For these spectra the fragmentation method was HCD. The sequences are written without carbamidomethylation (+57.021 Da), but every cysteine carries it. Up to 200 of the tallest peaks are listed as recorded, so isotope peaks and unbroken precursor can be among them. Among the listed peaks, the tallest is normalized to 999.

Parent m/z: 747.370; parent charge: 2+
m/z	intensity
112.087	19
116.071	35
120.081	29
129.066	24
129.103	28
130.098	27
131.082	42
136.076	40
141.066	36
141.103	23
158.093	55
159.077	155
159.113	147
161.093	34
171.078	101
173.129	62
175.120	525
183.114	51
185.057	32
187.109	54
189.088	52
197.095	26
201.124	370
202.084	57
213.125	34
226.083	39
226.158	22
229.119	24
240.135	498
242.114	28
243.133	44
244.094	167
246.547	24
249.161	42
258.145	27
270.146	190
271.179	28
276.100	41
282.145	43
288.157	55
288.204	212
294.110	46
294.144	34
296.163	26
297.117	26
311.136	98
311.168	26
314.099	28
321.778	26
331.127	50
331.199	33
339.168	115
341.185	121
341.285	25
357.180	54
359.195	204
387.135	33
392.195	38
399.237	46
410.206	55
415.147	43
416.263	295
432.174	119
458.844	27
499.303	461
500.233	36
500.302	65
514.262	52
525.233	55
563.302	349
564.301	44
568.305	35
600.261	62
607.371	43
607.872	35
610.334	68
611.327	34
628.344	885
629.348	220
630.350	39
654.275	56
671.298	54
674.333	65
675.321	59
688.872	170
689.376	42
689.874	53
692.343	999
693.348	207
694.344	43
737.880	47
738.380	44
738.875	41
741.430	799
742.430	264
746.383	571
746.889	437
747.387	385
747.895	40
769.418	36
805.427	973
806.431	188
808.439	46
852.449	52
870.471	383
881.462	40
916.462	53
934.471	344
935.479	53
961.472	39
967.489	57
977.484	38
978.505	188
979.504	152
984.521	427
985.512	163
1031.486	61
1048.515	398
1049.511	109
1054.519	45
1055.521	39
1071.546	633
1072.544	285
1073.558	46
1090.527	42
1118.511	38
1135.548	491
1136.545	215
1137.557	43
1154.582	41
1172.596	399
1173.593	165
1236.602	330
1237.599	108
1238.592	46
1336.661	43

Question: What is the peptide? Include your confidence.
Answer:
1. ASVTSNEIEM[Oxidation]QLR [99%]

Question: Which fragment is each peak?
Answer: 175.120 y1; 288.204 y2; 416.263 y3; 563.302 y4; 692.343 y5; 805.427 y6; 934.471 y7; 1048.515 y8; 1135.548 y9; 1236.602 y10; 159.077 b2; 258.145 b3; 359.195 b4; 158.093 y1-NH3; 271.179 y2-NH3; 399.237 y3-NH3; 499.303 y4-CH4SO; 628.344 y5-CH4SO; 674.333 y5-H2O; 675.321 y5-NH3; 741.430 y6-CH4SO; 870.471 y7-CH4SO; 916.462 y7-H2O; 984.521 y8-CH4SO; 1031.486 y8-NH3; 1071.546 y9-CH4SO; 1118.511 y9-NH3; 1172.596 y10-CH4SO; 141.066 b2-H2O; 240.135 b3-H2O; 341.185 b4-H2O; 671.298 b7-H2O; 131.082 a2; 331.199 a4; 159.113 SV-CO internal; 161.093 TS-CO internal; 171.078 TS-H2O internal; 173.129 VT-CO internal; 183.114 VT-H2O internal; 187.109 SV internal; 189.088 TS internal; 201.124 VT internal; 202.084 SN internal; 226.083 NE-H2O internal; 243.133 EI internal; 244.094 NE internal; 270.146 SVT-H2O internal; 276.100 M[Oxidation]Q internal; 288.157 SVT internal; 331.127 SNE internal; 339.168 NEI-H2O internal; 357.180 NEI internal; 432.174 TSNE internal; 112.087 Imm-R-NH3; 500.302 y4-CH4SO isotope; 564.301 y4 isotope; 629.348 y5-CH4SO isotope; 630.350 y5-CH4SO 2nd isotope; 693.348 y5 isotope; 742.430 y6-CH4SO isotope; 806.431 y6 isotope; 935.479 y7 isotope; 1049.511 y8 isotope; 1072.544 y9-CH4SO isotope; 1136.545 y9 isotope; 1137.557 y9 2nd isotope; 1173.593 y10-CH4SO isotope; 1237.599 y10 isotope; 1238.592 y10 2nd isotope

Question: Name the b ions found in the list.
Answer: b2, b3 and b4.

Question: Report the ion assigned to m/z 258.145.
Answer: mz=258.145; ion=b3; description=the first 3 residues (ASV), charge 1+

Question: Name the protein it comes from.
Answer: Centrosomal protein of 76 kDa (CEP76, Q8TAP6), residues 521 to 533.